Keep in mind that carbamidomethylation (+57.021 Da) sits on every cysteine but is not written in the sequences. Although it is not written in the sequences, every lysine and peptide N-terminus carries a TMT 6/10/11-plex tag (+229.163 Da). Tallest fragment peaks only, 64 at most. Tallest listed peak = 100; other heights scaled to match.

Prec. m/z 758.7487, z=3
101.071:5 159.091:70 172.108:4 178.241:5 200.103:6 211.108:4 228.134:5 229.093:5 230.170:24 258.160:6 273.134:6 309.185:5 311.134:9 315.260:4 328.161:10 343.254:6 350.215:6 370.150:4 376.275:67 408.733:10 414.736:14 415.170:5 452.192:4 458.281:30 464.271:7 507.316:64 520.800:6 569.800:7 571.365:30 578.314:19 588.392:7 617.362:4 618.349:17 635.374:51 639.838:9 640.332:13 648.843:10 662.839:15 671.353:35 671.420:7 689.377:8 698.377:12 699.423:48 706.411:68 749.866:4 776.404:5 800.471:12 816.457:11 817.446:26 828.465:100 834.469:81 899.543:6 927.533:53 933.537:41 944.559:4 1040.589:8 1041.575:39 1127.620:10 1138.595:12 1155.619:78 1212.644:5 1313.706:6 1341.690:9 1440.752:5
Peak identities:
101.071,imm Q
159.091,imm W
172.108,int QA-CO
200.103,int QA
228.134,int IN
229.093,int NN
230.170,intact tag
328.161,int QAQ
376.275,y1
415.170,int NNW
507.316,y2
617.362,y3-H2O
618.349,y3-NH3
635.374,y3
706.411,y4
817.446,y5-NH3
834.469,y5
899.543,a6
927.533,b6
933.537,y6
1041.575,b7
1127.620,a8
1138.595,b8-NH3
1155.619,b8
1313.706,a9
1341.690,b9
Ranked matches: {"VDLQEINNWVQAQMK": "firm"}
Chemical formula: C95[13C]8H166N24[15N]2O29S
Precursor error: -0.0 ppm
Intensity explained: 61%
Bond coverage: 9 of 14
Observed mass: 2273.224 Da
Residues whose order the peaks leave open: V1-I6

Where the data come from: The sample under study is from Felis catus. The sample: material: kidney medulla. Digestion: trypsin. Spectra from Orbitrap Fusion Lumos.